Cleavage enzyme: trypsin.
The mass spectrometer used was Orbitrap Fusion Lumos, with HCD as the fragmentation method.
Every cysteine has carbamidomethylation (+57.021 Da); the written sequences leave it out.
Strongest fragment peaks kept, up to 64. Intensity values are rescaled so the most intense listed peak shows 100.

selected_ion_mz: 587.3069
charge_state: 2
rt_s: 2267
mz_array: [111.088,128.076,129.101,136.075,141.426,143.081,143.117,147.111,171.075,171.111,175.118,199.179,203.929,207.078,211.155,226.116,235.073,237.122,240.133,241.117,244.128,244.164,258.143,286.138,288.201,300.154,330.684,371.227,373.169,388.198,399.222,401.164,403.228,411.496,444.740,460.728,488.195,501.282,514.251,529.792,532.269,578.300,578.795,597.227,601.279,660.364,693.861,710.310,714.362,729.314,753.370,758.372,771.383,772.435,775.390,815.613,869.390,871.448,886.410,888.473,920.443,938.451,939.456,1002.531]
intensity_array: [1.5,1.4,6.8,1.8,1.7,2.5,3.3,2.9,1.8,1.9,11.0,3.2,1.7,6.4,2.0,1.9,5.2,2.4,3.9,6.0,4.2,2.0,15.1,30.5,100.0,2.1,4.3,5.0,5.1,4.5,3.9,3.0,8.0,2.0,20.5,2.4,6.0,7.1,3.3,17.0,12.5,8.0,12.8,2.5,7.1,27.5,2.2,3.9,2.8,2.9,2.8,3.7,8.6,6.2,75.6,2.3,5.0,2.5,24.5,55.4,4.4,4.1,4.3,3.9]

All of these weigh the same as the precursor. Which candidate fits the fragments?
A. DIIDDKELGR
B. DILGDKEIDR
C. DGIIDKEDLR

Option C: DGIIDKEDLR. Matched b and y ions stand at 2 for A, 11 for B and 17 for C.

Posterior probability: 99%
Peaks accounted for:
| m/z | ion |
|---|---|
| 288.201 | y2 |
| 775.390 | y6 |
| 888.473 | y7 |
| 286.138 | b3 |
| 660.364 | y5 |
| 886.410 | b8 |
| 444.740 | y7 2+ |
| 529.792 | y9 2+ |
| 258.143 | a3 |
| 578.795 | parent-NH3 2+ |
| 532.269 | y4 |
| 175.118 | y1 |
| 771.383 | b7 |
| 403.228 | y3 |
| 578.300 | parent-H2O 2+ |
| 501.282 | y8 2+ |
| 488.195 | int. DKED |
| 373.169 | int. DKE |
| 371.227 | a4 |
| 869.390 | b8-NH3 |
| 388.198 | y6 2+ |
| 330.684 | y5 2+ |
| 244.128 | int. DK |
| 399.222 | b4 |
| 143.117 | int. GI-CO |
| 514.251 | b5 |
| 753.370 | b7-H2O |
| 871.448 | y7-NH3 |
| 171.111 | int. GI |